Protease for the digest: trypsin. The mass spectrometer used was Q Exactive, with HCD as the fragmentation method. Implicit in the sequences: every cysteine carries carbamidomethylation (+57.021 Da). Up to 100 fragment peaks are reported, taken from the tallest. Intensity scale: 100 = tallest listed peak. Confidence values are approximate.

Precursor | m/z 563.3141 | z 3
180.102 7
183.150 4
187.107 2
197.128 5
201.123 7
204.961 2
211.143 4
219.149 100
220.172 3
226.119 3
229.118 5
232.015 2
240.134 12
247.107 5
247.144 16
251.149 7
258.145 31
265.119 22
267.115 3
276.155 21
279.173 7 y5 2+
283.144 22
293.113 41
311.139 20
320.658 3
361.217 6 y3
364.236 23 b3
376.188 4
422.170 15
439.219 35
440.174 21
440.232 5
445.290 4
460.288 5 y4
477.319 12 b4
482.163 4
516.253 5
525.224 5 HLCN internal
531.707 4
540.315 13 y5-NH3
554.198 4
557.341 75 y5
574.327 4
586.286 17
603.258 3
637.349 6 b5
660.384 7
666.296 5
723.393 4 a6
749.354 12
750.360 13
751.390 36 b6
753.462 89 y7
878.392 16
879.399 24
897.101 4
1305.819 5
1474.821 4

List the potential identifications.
{"LIHLCNPSPVPVSVR": 0.99}

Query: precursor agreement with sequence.
The calculated m/z is 563.3153, so the error is -2.1 ppm.

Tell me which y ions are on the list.
y3, y4, y5 and y7.

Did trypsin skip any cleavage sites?
None present.

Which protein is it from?
Abnormal spindle-like microcephaly-associated protein ASH domain-containing protein (LMXM_36_2880, E9AT66), residues 262 to 276.